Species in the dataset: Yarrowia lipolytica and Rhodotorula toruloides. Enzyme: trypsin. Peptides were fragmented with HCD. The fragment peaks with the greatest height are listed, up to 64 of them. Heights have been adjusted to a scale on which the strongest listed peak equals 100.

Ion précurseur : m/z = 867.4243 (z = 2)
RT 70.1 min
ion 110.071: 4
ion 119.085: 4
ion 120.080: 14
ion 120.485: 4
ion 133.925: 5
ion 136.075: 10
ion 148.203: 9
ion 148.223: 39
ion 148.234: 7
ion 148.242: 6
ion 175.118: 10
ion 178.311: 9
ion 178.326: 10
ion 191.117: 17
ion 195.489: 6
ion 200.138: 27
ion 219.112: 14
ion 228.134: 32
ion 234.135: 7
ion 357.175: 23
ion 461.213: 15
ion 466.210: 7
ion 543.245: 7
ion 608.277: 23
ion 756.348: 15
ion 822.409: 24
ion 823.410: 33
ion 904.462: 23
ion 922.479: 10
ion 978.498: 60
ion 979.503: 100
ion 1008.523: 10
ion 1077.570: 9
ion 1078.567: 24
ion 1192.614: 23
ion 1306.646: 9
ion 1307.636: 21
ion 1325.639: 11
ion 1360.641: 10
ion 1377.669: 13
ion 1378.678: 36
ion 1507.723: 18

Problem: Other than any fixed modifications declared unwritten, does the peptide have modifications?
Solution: No, none.

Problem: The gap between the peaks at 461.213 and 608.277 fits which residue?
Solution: The interval measures 147.064 and matches phenylalanine (F), residue mass 147.068.

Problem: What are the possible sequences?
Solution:
1. NLEADNVGVTIFGNDR	0.99

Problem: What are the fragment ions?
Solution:
  175.118 y1
  461.213 y4
  608.277 y5
  822.409 y7
  978.498 y9
  1077.570 y10
  1306.646 y12
  1377.669 y13
  228.134 b2
  357.175 b3
  543.245 b5
  756.348 b7
  904.462 y8-NH3
  1360.641 y13-NH3
  200.138 a2
  120.080 imm F

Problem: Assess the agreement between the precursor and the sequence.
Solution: By calculation the m/z is 867.4263, which means an error of -2.3 ppm.